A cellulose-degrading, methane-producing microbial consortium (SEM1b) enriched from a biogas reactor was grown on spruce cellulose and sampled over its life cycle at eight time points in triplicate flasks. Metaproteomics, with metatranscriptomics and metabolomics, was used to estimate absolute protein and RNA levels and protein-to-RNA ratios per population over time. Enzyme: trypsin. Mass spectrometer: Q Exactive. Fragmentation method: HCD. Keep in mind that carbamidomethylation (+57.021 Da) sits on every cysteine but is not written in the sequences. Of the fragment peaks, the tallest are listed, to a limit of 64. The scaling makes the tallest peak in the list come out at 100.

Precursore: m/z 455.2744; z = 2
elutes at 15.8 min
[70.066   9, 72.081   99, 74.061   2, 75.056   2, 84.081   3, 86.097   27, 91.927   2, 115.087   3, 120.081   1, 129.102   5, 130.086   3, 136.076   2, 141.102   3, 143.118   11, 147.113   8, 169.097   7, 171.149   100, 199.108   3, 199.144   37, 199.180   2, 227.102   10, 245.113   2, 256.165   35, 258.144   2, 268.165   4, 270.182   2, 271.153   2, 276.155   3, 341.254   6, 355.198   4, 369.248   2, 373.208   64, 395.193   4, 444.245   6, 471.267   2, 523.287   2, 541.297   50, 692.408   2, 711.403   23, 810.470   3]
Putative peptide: VVGIPAPEK
Estimated confidence: 99%
Modified residues: none
Elemental formula: C42H72N10O12
Monoisotopic mass: 908.5331 Da
Precursor mass error: +1.2 ppm
Cleavages seen: 8 of 8
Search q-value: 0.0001
Source protein: Oligopeptide transport ATP-binding protein AppD (appD, B5Y897)
Location: 148-156
Observed mass: 908.534 Da
Labelled peaks: 70.07 imm(P), 72.08 imm(V), 84.08 imm(K-NH3), 86.10 imm(L/I), 129.10 y1-H2O, 130.09 y1-NH3, 141.10 internal-PA-CO, 147.11 y1, 169.10 internal-PA, 171.15 a2, 199.11 internal-PE-CO, 199.14 b2, 227.10 internal-PE, 256.17 b3, 258.14 y2-H2O, 268.17 internal-GIP, 270.18 internal-VGI, 271.15 y5 2+, 276.16 y2, 341.25 a4, 355.20 y3-H2O, 369.25 b4, 373.21 y3, 395.19 internal-PAPE, 444.25 y4, 523.29 y5-H2O, 541.30 y5, 711.40 y7, 810.47 y8